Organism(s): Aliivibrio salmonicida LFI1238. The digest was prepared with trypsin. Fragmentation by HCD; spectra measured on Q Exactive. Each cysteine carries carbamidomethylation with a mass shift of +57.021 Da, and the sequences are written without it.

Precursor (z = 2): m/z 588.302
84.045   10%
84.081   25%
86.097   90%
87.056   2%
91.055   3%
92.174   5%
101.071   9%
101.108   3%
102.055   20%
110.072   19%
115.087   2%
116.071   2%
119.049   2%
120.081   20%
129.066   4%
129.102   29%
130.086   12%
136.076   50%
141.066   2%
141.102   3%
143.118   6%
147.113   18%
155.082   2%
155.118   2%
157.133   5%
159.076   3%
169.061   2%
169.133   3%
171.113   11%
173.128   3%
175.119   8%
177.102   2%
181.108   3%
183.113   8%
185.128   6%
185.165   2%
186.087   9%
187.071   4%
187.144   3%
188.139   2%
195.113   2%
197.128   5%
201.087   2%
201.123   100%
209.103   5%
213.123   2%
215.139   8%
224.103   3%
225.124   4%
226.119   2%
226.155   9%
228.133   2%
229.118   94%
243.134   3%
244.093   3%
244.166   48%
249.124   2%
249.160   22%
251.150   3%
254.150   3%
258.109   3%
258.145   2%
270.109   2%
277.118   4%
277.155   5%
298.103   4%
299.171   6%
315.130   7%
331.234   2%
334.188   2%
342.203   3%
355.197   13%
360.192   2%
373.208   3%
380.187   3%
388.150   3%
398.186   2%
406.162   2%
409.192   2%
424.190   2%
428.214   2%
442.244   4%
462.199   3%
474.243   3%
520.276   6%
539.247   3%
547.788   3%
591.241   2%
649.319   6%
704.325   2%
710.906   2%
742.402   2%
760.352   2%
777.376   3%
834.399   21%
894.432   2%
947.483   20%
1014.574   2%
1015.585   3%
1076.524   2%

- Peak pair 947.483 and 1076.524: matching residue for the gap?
  Observed difference: 129.041. Matching residue: glutamate (E). Residue mass: 129.043.

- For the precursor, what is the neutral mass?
  From (m/z − 1.00728) × 2 we get 1174.589 Da.

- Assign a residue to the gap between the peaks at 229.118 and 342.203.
  The difference is 113.085, which corresponds to leucine or isoleucine (L/I), residue mass 113.084.

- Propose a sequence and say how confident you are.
  VELGQEFEPK
ID confidence: very high
Alternatives: nothing close

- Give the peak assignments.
  a2 at 201.123 | b2 at 229.118 | imm. L/I at 86.097 | y2 at 244.166 | y1-H2O at 129.102 | imm. K-NH3 at 84.081 | y7 at 834.399 | imm. E at 102.055 | imm. F at 120.081 | y8 at 947.483 | y1 at 147.113 | y3-H2O at 355.197 | y1-NH3 at 130.086 | int(LG) at 171.113 | imm. E-H2O at 84.045 | int(GQ) at 186.087 | imm. Q at 101.071 | y2-H2O at 226.155 | int(EL-CO) at 215.139 | int(GQE) at 315.130 | y4 at 520.276 | int(LGQ) at 299.171 | int(LG-CO) at 143.118 | y5 at 649.319 | int(EF) at 277.118 | int(EL-H2O) at 225.124 | int(EFE-H2O) at 388.150 | int(QE) at 258.109 | y3 at 373.208 | y6-H2O²⁺ at 380.187 | y6 at 777.376 | y8²⁺ at 474.243 | int(GQEF) at 462.199 | int(EL) at 243.134 | b3 at 342.203 | imm. K at 101.108 | int(ELGQ) at 428.214 | y6-NH3 at 760.352 | y9 at 1076.524 | y7-NH3²⁺ at 409.192 | int(EFE) at 406.162 | int(EF-CO) at 249.124

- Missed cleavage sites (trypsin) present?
  Zero missed sites.

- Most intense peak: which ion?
  The ion at m/z 201.123 is a2, corresponding to the first 2 residues (VE), charge 1+, minus CO.

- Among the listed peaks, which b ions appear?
  b2 and b3.